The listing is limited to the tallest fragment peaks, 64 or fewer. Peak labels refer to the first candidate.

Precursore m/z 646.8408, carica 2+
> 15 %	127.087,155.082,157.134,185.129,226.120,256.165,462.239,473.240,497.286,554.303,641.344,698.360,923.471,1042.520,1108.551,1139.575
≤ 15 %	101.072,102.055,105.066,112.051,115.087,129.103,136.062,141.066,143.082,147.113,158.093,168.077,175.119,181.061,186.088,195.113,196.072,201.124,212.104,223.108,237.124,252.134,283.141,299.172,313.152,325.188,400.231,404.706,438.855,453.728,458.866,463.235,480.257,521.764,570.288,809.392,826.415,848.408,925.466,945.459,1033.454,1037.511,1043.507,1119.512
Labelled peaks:
ion	m/z
y1	175.119
y3	400.231
y4	497.286
y5	554.303
y6	641.344
y7	698.360
y8	826.415
y9	923.471
y9^2+	462.239
y10	1037.511
y11	1108.551
b2	185.129
b3	256.165
y1-NH3	158.093
y4-NH3	480.257
y8-NH3	809.392
y8-H2O^2+	404.706
y9-NH3^2+	453.728
a2	157.134
int GP-CO	127.087
int GP	155.082
int AN	186.088
int PP	195.113
int NP	212.104
int PQ	226.120
int GPP	252.134
int ANP	283.141
int IAN	299.172
immonium Q	101.072
Likeliest peptide: AIANPQGSGPPQR
Confidence: high
PTMs: none; Error: +2.9 ppm; Bond coverage: 10 of 12; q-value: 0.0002; Protein's organism: Drosophila melanogaster; Specificity: one end was not made by the enzyme; Order not fixed by the main ion series: A1-I2, P11-Q12

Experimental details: Origin (species): Drosophila melanogaster. Proteolysis was carried out with trypsin. Instrument used: Q Exactive. Fragmentation used: HCD.